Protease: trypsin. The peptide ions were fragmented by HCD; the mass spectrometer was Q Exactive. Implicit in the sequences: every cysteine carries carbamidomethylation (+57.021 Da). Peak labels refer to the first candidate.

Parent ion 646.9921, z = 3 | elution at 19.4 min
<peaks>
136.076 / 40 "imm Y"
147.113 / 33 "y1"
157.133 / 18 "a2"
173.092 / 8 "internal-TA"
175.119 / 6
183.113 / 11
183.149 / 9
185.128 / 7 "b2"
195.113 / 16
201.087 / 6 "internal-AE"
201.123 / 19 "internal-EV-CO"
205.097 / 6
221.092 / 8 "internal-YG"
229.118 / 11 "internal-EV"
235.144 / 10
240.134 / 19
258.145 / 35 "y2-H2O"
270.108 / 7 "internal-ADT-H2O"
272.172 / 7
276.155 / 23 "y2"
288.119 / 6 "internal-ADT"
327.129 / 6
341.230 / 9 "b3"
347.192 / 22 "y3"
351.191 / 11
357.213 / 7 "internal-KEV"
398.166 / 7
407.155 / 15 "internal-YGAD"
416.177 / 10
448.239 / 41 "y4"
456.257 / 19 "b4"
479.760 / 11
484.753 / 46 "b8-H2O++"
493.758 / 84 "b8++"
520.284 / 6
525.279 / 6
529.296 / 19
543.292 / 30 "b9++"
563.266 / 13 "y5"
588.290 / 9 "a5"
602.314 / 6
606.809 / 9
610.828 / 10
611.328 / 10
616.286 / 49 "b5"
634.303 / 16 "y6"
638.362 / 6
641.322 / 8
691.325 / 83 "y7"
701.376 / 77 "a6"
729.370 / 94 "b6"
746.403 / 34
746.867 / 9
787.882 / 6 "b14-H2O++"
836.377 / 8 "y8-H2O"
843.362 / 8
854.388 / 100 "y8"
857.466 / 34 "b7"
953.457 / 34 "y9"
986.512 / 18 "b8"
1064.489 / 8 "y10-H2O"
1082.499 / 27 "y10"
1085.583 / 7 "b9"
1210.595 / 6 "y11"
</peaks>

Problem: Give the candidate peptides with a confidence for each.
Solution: AIRDCIKEVYGADTAEK
Confidence in the match: 99%